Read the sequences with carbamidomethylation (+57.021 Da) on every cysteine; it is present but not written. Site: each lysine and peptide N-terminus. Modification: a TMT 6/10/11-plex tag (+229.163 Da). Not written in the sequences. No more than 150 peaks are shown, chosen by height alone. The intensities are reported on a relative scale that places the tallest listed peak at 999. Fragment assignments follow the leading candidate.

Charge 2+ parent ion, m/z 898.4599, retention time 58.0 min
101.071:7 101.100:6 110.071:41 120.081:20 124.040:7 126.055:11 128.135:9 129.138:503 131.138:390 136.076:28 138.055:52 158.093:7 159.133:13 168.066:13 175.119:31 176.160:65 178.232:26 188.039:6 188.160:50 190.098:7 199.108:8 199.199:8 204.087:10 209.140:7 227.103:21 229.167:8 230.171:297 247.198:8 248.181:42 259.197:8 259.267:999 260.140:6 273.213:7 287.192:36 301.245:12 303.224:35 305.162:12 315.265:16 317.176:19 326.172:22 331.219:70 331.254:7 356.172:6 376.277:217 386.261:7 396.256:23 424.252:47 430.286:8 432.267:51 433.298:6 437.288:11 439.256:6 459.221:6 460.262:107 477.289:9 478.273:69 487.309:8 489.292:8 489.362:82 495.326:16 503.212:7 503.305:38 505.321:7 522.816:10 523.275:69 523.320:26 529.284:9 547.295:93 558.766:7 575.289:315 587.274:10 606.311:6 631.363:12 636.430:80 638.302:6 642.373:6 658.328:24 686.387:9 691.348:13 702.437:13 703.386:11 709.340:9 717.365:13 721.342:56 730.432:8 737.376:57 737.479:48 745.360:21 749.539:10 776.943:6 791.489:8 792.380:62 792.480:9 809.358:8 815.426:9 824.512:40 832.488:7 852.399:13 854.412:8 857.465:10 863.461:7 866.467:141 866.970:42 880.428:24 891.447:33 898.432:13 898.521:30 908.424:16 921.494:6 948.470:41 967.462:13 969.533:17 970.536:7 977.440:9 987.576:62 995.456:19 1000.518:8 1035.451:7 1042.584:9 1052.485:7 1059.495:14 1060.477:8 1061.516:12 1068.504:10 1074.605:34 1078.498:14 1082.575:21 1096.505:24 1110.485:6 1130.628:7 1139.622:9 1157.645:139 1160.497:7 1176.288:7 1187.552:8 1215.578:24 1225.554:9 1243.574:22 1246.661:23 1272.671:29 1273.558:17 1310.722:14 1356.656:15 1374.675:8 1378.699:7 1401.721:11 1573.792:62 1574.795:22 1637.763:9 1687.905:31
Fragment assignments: 376.28 (y1), 489.36 (y2), 636.43 (y3), 737.48 (y4), 824.51 (y5), 987.58 (y6), 1074.61 (y7), 331.22 (b1), 460.26 (b2), 575.29 (b3), 809.36 (b5), 1160.50 (b8), 1157.65 (y8-CH4SO), 1272.67 (y9-CH4SO), 1401.72 (y10-CH4SO), 658.33 (b4-CH4SO), 745.36 (b5-CH4SO), 908.42 (b6-CH4SO), 995.46 (b7-CH4SO), 1096.51 (b8-CH4SO), 1243.57 (b9-CH4SO), 1356.66 (b10-CH4SO), 303.22 (a1), 432.27 (a2), 547.30 (a3), 866.47 (parent-CH4SO 2+), 120.08 (immonium F), 136.08 (immonium Y), 230.17 (tag ion), 128.14 (tag reporter), 129.14 (tag reporter), 131.14 (tag reporter), 866.97 (parent-CH4SO 2+ isotope)
Rank 1: TEN(deam)M(ox)SYSTFIK
ID confidence: 0.98
Mods: deamidation on N3 and oxidation on M4
Molecular formula: C74[13C]8H128N14[15N]2O26S
Monoisotopic mass: 1794.9115 Da
Explained intensity: 50%
Backbone bonds with an ion: 10 of 10
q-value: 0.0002
Protein's organism: Bacillus subtilis

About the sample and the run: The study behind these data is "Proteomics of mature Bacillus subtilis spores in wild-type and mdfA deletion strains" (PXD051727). Sample: Bacillus subtilis PY79. The sample: strain: PY79; material: mature spores; extract: high pH reversed-phase peptide fraction; fraction: 3. Peptides were generated by digestion with trypsin. Spectra from Orbitrap Fusion.